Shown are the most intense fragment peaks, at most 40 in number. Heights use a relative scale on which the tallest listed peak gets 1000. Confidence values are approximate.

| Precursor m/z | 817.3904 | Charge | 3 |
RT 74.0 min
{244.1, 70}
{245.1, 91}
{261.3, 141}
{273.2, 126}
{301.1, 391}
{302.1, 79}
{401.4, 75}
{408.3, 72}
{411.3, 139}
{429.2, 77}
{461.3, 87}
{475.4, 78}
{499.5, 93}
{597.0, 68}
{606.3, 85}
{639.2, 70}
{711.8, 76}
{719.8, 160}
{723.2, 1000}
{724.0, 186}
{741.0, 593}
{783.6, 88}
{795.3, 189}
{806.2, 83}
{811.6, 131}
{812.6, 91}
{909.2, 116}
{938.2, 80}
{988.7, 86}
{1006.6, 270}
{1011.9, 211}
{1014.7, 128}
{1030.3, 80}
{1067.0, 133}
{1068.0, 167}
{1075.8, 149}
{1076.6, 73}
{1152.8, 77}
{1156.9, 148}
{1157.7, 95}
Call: HYQGYELDPNWMDRVATLGGK
Match confidence: confident
Could also be: none
Formula: C109H160N30O33S
Theoretical neutral mass: 2449.1485 Da
Precursor mass error: +0.4 ppm
Bonds covered: 7 of 20
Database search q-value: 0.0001
Source protein: RNA polymerase sigma factor RpoD (rpoD, A0A2N9AYB8)
Protein positions: 357-377
Protein's organism: Methylorubrum extorquens
Fragment assignments: y3+ at 261.3, a2+ at 273.2, b2+ at 301.1, b3-H2O+ at 411.3, b3+ at 429.2, y5+ at 475.4, y13++ at 723.2, y8-H2O+ at 783.6, precursor-H2O+++ at 811.6, b16++ at 988.7, b8+ at 1006.6, y18++ at 1011.9, y19++ at 1075.8, b20++ at 1152.8, y20++ at 1156.9

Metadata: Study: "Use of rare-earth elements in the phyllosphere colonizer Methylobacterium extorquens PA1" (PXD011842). Sample from Methylorubrum extorquens PA1. The sample: strain: PA1; material: bacterial cells. The peptides come from proteins digested with trypsin. The fragmentation method was HCD, and the measurements were made on Orbitrap Fusion. Fragment m/z values are accurate only to about 0.5.